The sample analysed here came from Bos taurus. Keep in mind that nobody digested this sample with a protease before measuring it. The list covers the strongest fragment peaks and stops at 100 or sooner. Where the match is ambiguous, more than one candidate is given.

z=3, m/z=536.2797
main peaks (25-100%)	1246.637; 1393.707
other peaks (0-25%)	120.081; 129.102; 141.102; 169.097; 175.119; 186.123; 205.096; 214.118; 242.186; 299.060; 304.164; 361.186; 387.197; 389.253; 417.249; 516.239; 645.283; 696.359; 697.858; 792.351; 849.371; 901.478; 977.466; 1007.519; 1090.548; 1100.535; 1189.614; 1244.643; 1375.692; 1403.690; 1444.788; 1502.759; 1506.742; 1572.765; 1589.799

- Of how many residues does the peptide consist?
  Peptide length = 14 residues.

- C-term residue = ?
  That is arginine (R).

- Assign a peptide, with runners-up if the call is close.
  NVFGVIKGFEEPDR, 0.99

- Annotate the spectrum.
  120.08 immonium F; 175.12 y1; 186.12 a2; 205.10 internal-FG; 214.12 b2; 242.19 internal-IK; 304.16 internal-VFG; 361.19 b3; 387.20 y3; 417.25 internal-FGVI; 516.24 y4; 645.28 y5; 792.35 y6; 849.37 y7; 977.47 y8; 1090.55 y9; 1189.61 y10; 1246.64 y11; 1375.69 y12-H2O; 1393.71 y12

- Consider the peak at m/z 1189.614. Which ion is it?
  It is y10 at m/z 1189.614: the last 10 residues (VIKGFEEPDR), charge 1+.

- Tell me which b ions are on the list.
  b2 and b3.

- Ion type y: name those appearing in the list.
  y1, y3, y4, y5, y6, y7, y8, y9, y10, y11 and y12.